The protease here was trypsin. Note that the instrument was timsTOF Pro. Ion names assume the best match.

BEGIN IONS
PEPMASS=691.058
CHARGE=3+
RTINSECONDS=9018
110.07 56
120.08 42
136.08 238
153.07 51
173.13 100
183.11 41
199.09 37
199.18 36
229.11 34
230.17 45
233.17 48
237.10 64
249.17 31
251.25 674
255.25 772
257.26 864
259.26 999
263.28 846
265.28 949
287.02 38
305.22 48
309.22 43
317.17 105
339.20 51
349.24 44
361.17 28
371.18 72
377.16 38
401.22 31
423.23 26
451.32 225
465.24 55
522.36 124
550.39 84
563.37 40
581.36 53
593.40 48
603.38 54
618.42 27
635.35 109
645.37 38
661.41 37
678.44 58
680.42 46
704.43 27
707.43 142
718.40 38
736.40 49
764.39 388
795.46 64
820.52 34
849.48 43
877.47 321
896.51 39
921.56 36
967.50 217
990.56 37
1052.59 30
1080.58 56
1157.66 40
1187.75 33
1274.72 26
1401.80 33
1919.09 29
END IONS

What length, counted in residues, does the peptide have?
13 amino acid residues.

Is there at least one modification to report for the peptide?
Yes, it is modified: a TMTpro tag on the N-terminus, carbamidomethylation on C1, carbamidomethylation on C7 and a TMTpro tag on K13.

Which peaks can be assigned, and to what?
451.32 (y1), 465.24 (b1), 522.36 (y2), 593.40 (y3), 635.35 (b3), 645.37 (y9-H2O(2+)), 707.43 (y4), 736.40 (a4), 764.39 (b4), 795.46 (y12-NH3(2+)), 820.52 (y5), 877.47 (b5), 921.56 (y6), 990.56 (b6)

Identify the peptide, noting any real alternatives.
[TMTpro]-C[Carbamidomethyl]LGELIC[Carbamidomethyl]TLNAAK[TMTpro]
Confidence in the match: high, 99%

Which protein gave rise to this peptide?
Triosephosphate isomerase (A0A8C2N272), residues 58 to 70 (not unique: other genes encoding it, 5).

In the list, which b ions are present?
b1, b3, b4, b5 and b6.